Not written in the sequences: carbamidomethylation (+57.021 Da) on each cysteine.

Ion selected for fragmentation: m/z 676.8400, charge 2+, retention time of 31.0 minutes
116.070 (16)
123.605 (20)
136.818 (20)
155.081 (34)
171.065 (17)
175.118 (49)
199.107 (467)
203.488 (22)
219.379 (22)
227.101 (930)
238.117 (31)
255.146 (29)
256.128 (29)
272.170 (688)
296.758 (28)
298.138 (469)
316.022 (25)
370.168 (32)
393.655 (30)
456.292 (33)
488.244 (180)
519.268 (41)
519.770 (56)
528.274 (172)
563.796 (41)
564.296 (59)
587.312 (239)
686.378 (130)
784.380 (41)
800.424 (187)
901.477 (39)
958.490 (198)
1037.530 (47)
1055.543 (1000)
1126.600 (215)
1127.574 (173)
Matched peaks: 155.08 [int PG]; 175.12 [y_1]; 199.11 [a_2]; 227.10 [b_2]; 238.12 [int PGT-H2O]; 255.15 [y_2-NH3]; 256.13 [int PGT]; 272.17 [y_2]; 298.14 [b_3]; 370.17 [int PGTN]; 488.24 [y_4]; 519.27 [y_10-H2O 2+]; 528.27 [y_10 2+]; 563.80 [y_11 2+]; 587.31 [y_5]; 686.38 [y_6]; 800.42 [y_7]; 901.48 [y_8]; 958.49 [y_9]; 1037.53 [y_10-H2O]; 1055.54 [y_10]
Top hit: PEAPGTNVVSEPR
Match confidence: confident
Alternative assignments: none found
Mods: none | Formula: C57H93N17O21 | Calculated monoisotopic mass: 1351.6732 Da | Mass error: -5.7 ppm | Matched intensity: 87% | Cleavages seen: 10 of 12 | Protein: UBX domain-containing protein 6 (UBXN6, Q9BZV1) | Position in protein: 97-109 | Organism: Homo sapiens | Stretches of unproven order: P1-E2, S10-E11

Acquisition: Species of origin: Homo sapiens. Fragment ions were generated by HCD.